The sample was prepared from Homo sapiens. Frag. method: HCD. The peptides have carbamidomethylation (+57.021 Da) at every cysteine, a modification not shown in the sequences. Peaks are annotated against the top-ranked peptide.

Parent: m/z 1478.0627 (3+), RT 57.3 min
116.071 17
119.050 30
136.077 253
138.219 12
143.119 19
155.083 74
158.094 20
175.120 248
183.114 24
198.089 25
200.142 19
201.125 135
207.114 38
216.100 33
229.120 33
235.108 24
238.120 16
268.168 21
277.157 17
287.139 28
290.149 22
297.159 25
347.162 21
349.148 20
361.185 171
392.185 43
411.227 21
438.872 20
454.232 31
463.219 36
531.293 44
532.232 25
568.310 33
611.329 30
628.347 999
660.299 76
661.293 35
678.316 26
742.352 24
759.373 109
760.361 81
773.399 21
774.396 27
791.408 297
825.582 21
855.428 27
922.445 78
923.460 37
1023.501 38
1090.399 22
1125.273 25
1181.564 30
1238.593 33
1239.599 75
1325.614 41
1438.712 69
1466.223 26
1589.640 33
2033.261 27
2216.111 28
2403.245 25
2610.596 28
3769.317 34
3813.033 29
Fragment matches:
ion	m/z
y1 +R	175.120
y2 +D	290.149
y3 +A	361.185
y5 +GI	531.293
y6 +P	628.347
y7 +Y	791.408
y8 +M	922.445
y9 +T	1023.501
y1-NH3	158.094
y7-H2O	773.399
internal PG	155.083
internal SI-H2O	183.114
internal NT-H2O	198.089
internal SI	201.125
internal YA-CO	207.114
internal NT	216.100
internal DI	229.120
internal YA	235.108
internal PGI	268.168
internal LY	277.157
internal ANT	287.139
internal DLY	392.185
internal PGIAD	454.232
internal DLYA	463.219
imm(Y)	136.077
Putative peptide: (+43.01)-IHETTFNSIMKCDVDIRKDLYANTVLSGGSTMYPGIADR, possible, 60%